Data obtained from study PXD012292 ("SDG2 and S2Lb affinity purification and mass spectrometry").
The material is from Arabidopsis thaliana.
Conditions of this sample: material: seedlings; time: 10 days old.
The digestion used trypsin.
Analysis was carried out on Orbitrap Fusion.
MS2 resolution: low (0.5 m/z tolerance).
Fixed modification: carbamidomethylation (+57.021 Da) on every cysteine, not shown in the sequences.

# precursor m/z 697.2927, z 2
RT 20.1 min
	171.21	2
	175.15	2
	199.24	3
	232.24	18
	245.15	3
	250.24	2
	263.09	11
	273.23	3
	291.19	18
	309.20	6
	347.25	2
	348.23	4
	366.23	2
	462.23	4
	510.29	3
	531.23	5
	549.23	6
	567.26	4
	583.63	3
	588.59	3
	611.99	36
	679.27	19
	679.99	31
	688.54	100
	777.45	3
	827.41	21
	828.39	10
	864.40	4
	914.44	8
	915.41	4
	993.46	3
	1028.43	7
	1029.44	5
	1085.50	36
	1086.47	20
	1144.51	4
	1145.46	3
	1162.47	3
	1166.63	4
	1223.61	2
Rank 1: [+42.0106]-EHGNSPGYYDGR, probability 0.75
Explained peaks:
175.15,y1+
232.24,y2+
291.19,b2-H2O+
309.20,b2+
347.25,y3+
348.23,b3-H2O+
366.23,b3+
462.23,b4-H2O+
510.29,y4+
549.23,b5-H2O+
567.26,b5+
611.99,y11++
688.54,precursor-H2O++
827.41,y7+
828.39,y7+ isotope
914.44,y8+
915.41,y8+ isotope
1028.43,y9+
1085.50,y10+
1086.47,y10+ isotope
1144.51,b10-H2O+
1162.47,b10+